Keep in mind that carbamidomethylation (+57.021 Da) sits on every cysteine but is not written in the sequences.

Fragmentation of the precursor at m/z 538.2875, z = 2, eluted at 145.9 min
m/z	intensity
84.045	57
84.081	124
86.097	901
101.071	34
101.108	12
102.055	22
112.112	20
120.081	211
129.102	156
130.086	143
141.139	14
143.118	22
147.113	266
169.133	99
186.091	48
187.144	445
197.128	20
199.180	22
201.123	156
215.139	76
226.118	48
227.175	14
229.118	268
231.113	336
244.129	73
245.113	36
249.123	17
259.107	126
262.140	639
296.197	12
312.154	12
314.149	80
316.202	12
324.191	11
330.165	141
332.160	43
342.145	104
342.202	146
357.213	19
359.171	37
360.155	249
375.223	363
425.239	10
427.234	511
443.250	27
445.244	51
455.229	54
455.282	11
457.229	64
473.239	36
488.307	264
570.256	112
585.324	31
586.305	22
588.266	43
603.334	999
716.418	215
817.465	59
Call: [-17.0265]-QFTIDLLDK
Confidence in the match: 0.99
Precursor mass error: +0.7 ppm; Matched intensity: 88%; Cleavages seen: 7 of 8; Protein: Carboxylesterase 2b (ces2b, A0A8P4GEB0); Organism: Dicentrarchus labrax; Measured neutral mass: 1074.560 Da; Order not shown by the fragments: Q1-F2
Fragment ions: 603.334 y5, 86.097 imm. L/I, 262.140 y2, 187.144 internal-TI-CO, 375.223 y3, 231.113 a2, 229.118 internal-ID, 147.113 y1, 488.307 y4, 360.155 b3, 716.418 y6, 120.081 imm. F, 129.102 y1-H2O, 201.123 internal-ID-CO, 342.202 internal-IDL, 130.086 y1-NH3, 330.165 internal-TID, 259.107 b2, 84.081 imm. K-NH3, 570.256 b5-H2O, 342.145 b3-H2O, 215.139 internal-TI, 244.129 y2-H2O, 457.229 internal-DLLD, 817.465 y7, 84.045 a1, 455.229 b4-H2O, 445.244 a4, 332.160 a3, 588.266 b5, 245.113 y2-NH3, 473.239 b4, 101.071 imm. Q, 585.324 y5-H2O, 443.250 internal-TIDL, 586.305 y5-NH3, 199.180 internal-LL-CO, 197.128 internal-TI-H2O, 357.213 y3-H2O, 249.123 internal-FT, 227.175 internal-LL, 312.154 internal-TID-H2O, 101.108 imm. K

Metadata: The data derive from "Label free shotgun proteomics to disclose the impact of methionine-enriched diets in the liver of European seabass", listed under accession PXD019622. organism=Dicentrarchus labrax. The digest was prepared with trypsin. The experiment used Q Exactive as its mass spectrometer.